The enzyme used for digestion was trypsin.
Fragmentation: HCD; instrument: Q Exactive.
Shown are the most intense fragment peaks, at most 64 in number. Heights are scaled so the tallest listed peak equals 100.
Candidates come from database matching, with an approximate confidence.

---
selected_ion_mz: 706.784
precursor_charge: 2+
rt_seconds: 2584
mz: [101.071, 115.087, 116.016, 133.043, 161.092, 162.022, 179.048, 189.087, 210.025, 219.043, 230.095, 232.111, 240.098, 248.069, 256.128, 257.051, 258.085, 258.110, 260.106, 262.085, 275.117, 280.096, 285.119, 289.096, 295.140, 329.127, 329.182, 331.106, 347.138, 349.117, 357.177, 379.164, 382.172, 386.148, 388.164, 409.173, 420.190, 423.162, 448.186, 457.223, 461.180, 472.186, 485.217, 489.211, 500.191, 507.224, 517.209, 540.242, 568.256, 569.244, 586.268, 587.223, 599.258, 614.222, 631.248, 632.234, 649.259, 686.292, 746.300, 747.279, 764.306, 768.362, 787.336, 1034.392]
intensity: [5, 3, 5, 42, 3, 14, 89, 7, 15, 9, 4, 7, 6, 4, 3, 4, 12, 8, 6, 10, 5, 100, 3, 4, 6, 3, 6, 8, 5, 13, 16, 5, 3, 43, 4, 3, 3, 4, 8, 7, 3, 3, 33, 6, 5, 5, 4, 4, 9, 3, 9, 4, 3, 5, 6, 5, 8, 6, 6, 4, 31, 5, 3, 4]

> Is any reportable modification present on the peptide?
Yes; carbamidomethylation on C3, carbamidomethylation on C8 and carbamidomethylation on C12.

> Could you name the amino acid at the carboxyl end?
Cysteine [C].

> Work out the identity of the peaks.
101.071 -> Imm-Q; 133.043 -> Imm-C(cam); 161.092 -> a2; 179.048 -> y1; 189.087 -> b2; 232.111 -> int(C(cam)V-CO); 248.069 -> int(SC(cam)); 260.106 -> int(C(cam)V); 262.085 -> y2-H2O; 280.096 -> y2; 289.096 -> int(C(cam)Q); 329.127 -> int(SC(cam)V-H2O); 329.182 -> int(QVT); 331.106 -> b3-H2O; 347.138 -> int(SC(cam)V); 349.117 -> b3; 379.164 -> y3; 386.148 -> int(PC(cam)Q); 388.164 -> int(C(cam)QV); 420.190 -> a4; 448.186 -> b4; 461.180 -> int(C(cam)VSN); 485.217 -> int(PC(cam)QV); 489.211 -> y4-H2O; 500.191 -> int(NPC(cam)Q); 507.224 -> y4; 517.209 -> b5-H2O; 586.268 -> int(PC(cam)QVT); 631.248 -> b6-H2O; 632.234 -> b6-NH3; 649.259 -> b6; 747.279 -> y6-NH3; 764.306 -> y6; 1034.392 -> b9

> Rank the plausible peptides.
TSC(cam)VSNPC(cam)QVTC(cam) (confidence 99%)

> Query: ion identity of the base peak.
Assignment for m/z 280.096: y2, i.e. the last 2 residues (TC), charge 1+.

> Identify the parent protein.
Keratin-associated protein 11-1 (KRTAP11-1, Q8IUC1), residues 74 to 85.

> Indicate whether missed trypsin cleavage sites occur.
No missed sites.